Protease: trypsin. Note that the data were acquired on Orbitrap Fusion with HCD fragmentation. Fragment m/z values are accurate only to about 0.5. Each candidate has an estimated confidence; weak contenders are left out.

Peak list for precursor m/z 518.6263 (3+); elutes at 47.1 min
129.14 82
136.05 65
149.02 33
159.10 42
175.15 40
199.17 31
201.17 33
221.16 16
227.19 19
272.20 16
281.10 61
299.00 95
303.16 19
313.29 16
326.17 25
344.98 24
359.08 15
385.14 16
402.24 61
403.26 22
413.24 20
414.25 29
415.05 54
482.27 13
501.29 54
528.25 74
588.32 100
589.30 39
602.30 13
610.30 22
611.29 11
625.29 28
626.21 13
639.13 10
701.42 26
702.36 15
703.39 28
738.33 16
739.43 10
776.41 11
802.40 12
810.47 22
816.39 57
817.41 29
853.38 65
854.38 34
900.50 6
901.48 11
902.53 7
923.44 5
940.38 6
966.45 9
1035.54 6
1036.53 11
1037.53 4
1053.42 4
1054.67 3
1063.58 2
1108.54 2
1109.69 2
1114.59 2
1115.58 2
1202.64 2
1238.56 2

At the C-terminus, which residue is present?
R (arginine).

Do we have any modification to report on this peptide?
Modifications to report: none.

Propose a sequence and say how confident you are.
KGNIDPIDISVVQR, confident, 99%

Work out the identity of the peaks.
175.15,y1
303.16,y2
402.24,y3
501.29,y4
588.32,y5
701.42,y6
816.39,y7
413.24,b4
528.25,b5
625.29,b6
313.29,b6++
738.33,b7
853.38,b8
966.45,b9
1053.42,b10
1035.54,b10-H2O
1036.53,b10-NH3
272.20,a3
385.14,y3-NH3 or a4
403.26,y3 isotope
589.30,y5 isotope
626.21,b6 isotope
702.36,y6 isotope
817.41,y7 isotope
854.38,b8 isotope
1037.53,b10-NH3 isotope